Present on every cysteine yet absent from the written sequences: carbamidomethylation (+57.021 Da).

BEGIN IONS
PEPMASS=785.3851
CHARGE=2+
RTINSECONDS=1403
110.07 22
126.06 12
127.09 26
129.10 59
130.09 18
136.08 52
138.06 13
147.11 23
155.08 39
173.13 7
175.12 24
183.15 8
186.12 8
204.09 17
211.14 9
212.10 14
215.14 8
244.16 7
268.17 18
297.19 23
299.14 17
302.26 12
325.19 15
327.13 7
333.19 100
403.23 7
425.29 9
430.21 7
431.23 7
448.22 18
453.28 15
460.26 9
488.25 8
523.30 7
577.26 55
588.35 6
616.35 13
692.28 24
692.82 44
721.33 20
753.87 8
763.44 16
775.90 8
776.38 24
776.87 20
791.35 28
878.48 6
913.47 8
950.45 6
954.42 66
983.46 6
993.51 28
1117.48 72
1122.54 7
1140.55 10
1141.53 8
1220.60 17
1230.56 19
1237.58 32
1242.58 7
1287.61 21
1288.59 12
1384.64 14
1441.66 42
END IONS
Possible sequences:
1) KGPGLYYVDEN[Deamidated]GTR, confident, 99%
Modifications: deamidation on N11
Elemental formula: C69H104N18O24
Precursor error: +5.4 ppm
Protein match: Proteasome subunit beta (PSMB8, A0A1W1GCL7)
Residues: 179-192
Protein's organism: Equus caballus
Measured neutral mass: 1568.756 Da
Residues the ladder does not order: G12-T13
Annotation:
internal GP-CO 127.09
imm. Y 136.08
internal GP 155.08
y1 175.12
b2 186.12
internal GPG 212.10
internal PGL 268.17
internal YY-CO 299.14
internal GPGL 325.19
internal YY 327.13
y3 333.19
a5 425.29
y4-H2O 430.21
b8-NH3++ 431.23
y4 448.22
b5 453.28
b9-H2O++ 488.25
y5 577.26
a6 588.35
b6 616.35
y6 692.28
y12++ 692.82
y13++ 721.33
precursor-H2O++ 776.38
precursor-NH3++ 776.87
y7 791.35
b8 878.48
y8 954.42
b9 993.51
y9 1117.48
b10 1122.54
y10 1230.56
b11 1237.58
y11 1287.61
y12 1384.64
y13 1441.66

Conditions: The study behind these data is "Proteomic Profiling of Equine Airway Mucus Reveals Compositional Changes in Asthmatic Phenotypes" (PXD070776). The sample was prepared from Equus caballus. Sample conditions: material: airway mucus from bronchoalveolar lavage fluid; extract: Alcian Blue precipitated mucus pellet, FASP tryptic digest. The proteins were cleaved with trypsin. Note that the data were acquired on Q Exactive HF with HCD fragmentation.